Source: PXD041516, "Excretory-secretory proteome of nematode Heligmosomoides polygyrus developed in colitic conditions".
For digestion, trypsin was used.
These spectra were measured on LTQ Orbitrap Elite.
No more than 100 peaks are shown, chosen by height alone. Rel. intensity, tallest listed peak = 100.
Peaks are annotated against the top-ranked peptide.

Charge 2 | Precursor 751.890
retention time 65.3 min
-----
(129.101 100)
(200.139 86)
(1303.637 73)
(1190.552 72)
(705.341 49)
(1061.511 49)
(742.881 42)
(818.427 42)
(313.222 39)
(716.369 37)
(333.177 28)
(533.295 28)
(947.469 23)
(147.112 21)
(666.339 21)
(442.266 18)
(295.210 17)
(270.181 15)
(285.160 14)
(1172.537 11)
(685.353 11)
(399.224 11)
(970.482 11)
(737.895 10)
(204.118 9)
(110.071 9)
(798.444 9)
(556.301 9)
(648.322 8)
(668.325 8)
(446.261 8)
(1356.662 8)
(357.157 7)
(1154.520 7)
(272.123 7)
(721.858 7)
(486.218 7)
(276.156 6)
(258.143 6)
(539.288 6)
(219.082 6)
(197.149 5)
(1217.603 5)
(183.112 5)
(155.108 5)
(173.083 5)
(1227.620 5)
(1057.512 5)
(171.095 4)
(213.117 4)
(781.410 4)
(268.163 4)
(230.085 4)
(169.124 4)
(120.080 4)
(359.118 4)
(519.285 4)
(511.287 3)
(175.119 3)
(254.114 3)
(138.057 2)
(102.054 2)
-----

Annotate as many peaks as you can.
102.054 imm(E); 129.101 y_1-H2O; 147.112 y_1; 183.112 b_2-NH3; 200.139 b_2; 258.143 y_2-H2O; 276.156 y_2; 295.210 b_3-H2O; 313.222 b_3; 333.177 y_3; 442.266 b_4; 446.261 y_4; 486.218 IENE internal; 533.295 y_5; 539.288 b_5-NH3; 648.322 y_6; 668.325 b_6-NH3; 685.353 b_6; 705.341 y_7; 716.369 y_13++; 742.881 parent-H2O++; 781.410 b_7-NH3; 798.444 b_7; 818.427 y_8; 947.469 y_9; 970.482 b_9; 1057.512 b_10; 1061.511 y_10; 1172.537 y_11-H2O; 1190.552 y_11; 1227.620 b_12; 1303.637 y_12; 1356.662 b_13

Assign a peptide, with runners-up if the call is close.
AKIENELGDSLGEK
Confidence in the match: 99%

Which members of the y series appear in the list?
y1, y2, y3, y4, y5, y6, y7, y8, y9, y10, y11, y12 and y13.

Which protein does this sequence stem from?
Lipocln_cytosolic_FA-bd_dom domain-containing protein (HPBE_LOCUS12866, A0A183FWN1), residues 38 to 51.

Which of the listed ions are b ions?
b2, b3, b4, b6, b7, b9, b10, b12 and b13.